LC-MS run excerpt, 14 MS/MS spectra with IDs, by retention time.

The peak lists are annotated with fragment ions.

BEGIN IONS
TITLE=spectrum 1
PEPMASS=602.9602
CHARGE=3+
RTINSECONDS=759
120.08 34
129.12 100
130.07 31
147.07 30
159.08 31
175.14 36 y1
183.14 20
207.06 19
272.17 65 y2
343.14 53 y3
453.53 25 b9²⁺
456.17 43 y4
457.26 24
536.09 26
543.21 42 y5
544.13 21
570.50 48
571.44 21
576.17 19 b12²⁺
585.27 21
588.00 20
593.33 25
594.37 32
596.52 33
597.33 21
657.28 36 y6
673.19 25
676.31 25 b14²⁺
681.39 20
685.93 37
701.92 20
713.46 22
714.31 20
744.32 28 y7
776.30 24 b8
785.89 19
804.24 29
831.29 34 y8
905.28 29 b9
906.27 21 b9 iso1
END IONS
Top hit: KVEMSSGGEASSNSIAPR
Match confidence: almost certain
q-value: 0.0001; Residues the ladder does not order: K1-G8

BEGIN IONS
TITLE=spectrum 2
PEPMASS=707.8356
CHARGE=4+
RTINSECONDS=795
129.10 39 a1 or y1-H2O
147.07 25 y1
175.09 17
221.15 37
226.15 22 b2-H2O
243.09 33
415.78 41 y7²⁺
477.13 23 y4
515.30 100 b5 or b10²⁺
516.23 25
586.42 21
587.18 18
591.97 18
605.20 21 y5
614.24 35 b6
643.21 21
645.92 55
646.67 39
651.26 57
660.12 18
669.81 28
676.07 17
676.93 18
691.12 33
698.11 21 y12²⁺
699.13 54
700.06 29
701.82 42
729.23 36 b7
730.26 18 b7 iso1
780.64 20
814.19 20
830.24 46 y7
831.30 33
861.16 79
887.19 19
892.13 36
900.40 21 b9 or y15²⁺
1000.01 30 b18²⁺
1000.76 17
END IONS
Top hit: RSVTAVDGNEQLYHQQGDPQQSNEK
Match confidence: highly likely
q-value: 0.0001; Residues the ladder does not order: R1-V6, G8-Y13, H14-D18, P19-Q20, S22-E24

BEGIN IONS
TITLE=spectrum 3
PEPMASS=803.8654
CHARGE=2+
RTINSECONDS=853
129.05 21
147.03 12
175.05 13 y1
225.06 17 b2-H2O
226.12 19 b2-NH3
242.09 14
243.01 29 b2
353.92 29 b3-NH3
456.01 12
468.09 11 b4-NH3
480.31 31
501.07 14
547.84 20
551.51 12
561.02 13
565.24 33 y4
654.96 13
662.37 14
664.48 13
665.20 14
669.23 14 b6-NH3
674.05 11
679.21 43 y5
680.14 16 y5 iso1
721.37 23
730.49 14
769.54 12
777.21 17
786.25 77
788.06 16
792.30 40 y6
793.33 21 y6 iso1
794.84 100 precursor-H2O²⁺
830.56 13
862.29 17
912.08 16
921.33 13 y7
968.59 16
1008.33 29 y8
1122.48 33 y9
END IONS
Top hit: QNQNNSELNENFR
Match confidence: almost certain
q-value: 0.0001; Residues the ladder does not order: Q1-N2, Q3-N4, E10-F12

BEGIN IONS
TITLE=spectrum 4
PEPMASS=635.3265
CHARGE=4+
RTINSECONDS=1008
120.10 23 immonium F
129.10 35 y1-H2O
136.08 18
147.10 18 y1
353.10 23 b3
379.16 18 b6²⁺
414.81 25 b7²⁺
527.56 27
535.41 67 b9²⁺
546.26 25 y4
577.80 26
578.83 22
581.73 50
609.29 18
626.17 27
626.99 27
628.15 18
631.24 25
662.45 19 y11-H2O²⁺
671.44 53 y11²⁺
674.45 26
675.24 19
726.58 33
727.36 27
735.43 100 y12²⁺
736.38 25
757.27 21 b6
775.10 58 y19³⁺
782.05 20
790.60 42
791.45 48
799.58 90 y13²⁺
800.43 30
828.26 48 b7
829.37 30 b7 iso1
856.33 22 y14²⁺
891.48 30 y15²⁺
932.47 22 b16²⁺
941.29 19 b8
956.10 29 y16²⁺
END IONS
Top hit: SQHFQEALQQLRPSVNEQDRK
Match confidence: almost certain
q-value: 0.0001; Residues the ladder does not order: S1-Q2, F4-Q5, L11-N16, Q18-R20

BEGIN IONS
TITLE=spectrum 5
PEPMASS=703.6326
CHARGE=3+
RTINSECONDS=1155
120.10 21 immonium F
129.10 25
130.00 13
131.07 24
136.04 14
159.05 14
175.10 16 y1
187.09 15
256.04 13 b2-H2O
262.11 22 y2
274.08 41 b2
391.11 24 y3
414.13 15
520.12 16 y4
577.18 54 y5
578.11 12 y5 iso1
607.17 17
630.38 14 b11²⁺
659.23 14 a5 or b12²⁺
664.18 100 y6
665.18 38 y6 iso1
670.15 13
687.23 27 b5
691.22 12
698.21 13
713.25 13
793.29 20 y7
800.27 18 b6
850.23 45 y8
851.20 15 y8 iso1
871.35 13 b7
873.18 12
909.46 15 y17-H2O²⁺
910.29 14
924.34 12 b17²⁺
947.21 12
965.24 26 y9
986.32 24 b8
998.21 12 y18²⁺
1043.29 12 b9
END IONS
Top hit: LC(cam)FEHLADGTDGESGEESR
Match confidence: almost certain
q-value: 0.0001; Residues the ladder does not order: F3-H5

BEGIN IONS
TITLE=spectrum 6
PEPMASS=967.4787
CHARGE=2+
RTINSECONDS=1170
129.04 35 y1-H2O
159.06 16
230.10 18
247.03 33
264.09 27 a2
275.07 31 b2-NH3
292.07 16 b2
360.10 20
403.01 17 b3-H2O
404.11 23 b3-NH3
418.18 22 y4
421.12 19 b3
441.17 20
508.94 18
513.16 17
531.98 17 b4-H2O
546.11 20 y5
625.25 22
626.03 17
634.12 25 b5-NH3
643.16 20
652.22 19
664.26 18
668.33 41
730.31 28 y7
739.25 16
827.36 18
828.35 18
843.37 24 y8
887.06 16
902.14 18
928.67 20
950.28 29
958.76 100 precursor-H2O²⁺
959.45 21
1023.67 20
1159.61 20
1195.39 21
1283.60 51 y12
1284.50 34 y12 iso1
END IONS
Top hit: QYEETPSQQLALQEAAK
Match confidence: highly likely
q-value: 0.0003; Residues the ladder does not order: Q1-Y2, E4-T5, P6-Q9, A11-L12, E14-K17

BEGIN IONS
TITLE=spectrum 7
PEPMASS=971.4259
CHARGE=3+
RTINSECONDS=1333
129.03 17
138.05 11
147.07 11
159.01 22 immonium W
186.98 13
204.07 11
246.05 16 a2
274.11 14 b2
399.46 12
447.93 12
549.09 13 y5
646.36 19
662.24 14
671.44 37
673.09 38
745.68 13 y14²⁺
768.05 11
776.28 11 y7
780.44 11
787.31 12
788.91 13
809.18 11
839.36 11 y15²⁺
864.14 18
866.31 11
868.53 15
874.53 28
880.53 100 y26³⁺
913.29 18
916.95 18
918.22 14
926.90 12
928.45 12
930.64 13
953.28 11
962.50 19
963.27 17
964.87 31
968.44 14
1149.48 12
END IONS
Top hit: SWPGNGGPSDGSHWPTPNSSMQVTSGER
Match confidence: highly likely
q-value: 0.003; Residues the ladder does not order: S1-W2, P3-H13, P15-M21, Q22-V23, T24-R28

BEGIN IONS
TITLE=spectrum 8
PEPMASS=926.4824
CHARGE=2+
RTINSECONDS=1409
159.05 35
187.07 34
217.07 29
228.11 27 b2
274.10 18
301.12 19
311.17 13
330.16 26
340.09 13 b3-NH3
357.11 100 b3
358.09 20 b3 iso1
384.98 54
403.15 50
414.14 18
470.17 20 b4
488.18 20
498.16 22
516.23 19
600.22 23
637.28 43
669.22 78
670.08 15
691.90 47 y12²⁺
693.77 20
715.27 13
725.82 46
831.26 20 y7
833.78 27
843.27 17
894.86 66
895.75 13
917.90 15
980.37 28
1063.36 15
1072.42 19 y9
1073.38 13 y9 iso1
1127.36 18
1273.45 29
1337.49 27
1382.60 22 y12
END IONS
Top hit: INEIPNVQINAEEVNR
Match confidence: highly likely
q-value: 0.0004; Residues the ladder does not order: I1-N2, P5-V7, Q8-I9, N10-R16

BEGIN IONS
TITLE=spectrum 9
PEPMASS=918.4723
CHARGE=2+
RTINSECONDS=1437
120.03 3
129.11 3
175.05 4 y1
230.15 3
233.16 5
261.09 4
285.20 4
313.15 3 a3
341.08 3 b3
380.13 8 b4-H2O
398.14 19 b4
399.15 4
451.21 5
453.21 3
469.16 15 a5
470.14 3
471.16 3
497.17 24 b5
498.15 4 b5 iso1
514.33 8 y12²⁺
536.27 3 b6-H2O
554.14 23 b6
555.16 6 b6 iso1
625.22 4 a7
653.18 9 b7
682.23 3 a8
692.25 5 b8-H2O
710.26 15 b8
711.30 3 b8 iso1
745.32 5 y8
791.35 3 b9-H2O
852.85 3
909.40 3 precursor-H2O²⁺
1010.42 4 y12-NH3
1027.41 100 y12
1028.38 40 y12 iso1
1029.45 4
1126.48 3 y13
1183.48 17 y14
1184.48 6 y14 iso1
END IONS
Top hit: (pyro)-QQTGVGVGVPGGAGGNTAGLR
Match confidence: highly likely
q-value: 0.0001; Residues the ladder does not order: Q1-T3, P10-A13, G14-L20

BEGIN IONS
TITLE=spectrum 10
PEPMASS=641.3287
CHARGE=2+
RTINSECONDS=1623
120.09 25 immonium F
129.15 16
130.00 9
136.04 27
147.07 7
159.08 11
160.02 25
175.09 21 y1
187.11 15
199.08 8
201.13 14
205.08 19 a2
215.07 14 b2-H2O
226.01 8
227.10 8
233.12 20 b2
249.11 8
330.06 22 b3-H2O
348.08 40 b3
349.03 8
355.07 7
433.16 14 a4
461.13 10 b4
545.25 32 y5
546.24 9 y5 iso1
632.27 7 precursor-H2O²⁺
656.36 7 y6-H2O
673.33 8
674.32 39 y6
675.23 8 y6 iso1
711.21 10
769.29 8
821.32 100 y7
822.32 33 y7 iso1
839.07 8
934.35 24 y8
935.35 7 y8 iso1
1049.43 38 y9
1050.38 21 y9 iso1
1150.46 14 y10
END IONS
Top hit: MTDIFEGSIIR
Match confidence: almost certain
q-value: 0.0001; Residues the ladder does not order: G7-I10

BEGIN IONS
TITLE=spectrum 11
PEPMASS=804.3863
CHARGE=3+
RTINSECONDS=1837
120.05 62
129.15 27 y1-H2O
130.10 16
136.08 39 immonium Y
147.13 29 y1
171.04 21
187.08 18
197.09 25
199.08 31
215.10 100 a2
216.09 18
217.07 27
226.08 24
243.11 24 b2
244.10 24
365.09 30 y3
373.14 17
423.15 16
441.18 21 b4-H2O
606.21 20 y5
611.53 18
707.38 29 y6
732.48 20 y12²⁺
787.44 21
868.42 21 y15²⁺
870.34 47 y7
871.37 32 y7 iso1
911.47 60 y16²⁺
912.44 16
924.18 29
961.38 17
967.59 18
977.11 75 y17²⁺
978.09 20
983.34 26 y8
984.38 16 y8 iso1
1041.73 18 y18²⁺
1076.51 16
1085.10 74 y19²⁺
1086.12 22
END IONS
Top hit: ELSEMSGITHDDIIYTLQSMK
Match confidence: almost certain
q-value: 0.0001; Residues the ladder does not order: E1-L2, G7-T9, H10-I13, L17-Q18, S19-M20

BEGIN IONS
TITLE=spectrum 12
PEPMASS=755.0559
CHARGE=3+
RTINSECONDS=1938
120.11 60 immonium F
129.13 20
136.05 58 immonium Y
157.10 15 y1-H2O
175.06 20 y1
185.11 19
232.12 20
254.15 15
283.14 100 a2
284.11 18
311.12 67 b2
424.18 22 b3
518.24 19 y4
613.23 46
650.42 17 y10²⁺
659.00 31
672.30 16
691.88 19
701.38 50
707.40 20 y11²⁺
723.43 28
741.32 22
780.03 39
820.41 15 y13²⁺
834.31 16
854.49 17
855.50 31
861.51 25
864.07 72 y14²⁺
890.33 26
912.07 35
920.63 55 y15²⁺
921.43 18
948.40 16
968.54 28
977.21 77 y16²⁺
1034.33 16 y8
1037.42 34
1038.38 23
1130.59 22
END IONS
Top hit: FYLLSLINHQTNWDTIER
Match confidence: almost certain
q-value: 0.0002; Residues the ladder does not order: F1-Y2, H9-Q10, T11-D14, T15-E17

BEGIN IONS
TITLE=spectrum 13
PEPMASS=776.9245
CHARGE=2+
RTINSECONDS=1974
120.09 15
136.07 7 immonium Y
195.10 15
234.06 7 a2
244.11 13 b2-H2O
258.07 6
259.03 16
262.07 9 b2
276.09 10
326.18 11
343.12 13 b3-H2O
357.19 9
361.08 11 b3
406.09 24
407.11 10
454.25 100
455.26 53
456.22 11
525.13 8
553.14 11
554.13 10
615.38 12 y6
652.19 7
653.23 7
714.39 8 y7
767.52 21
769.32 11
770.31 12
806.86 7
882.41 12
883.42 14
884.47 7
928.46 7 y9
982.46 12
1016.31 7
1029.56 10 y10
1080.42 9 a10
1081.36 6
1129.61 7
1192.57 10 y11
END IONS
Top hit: C(cam)TVYTTLVGLLNAK
Match confidence: highly likely
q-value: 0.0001; Residues the ladder does not order: C1-T2, T6-L7, G9-K14

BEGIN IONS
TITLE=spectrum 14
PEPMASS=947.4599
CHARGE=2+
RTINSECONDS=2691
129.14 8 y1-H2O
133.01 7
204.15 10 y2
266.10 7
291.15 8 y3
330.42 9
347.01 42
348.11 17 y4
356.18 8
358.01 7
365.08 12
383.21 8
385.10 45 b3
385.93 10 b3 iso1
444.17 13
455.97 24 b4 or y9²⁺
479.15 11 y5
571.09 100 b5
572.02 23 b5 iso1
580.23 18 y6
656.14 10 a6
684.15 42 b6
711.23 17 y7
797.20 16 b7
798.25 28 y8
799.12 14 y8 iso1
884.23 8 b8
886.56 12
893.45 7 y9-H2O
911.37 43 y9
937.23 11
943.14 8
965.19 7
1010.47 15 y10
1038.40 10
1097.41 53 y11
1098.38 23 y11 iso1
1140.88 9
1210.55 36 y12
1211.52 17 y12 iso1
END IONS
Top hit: (pyro)-QLC(cam)ADIISVLSMTMGSGK
Match confidence: almost certain
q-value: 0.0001; Residues the ladder does not order: Q1-C3, A4-D5, G17-K18

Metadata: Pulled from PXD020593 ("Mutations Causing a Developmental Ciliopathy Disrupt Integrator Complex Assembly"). Organisms in this study: Drosophila melanogaster and Homo sapiens. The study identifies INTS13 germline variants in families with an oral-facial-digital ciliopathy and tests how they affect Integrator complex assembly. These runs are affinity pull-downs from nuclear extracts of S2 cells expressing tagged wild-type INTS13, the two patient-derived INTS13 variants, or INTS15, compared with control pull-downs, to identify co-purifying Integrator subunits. Sample conditions: strain: S2. Enzymatic digestion was performed using trypsin. Measurements were performed with Orbitrap Fusion as the instrument. Low-resolution MS/MS; allow 0.5 m/z on fragment masses.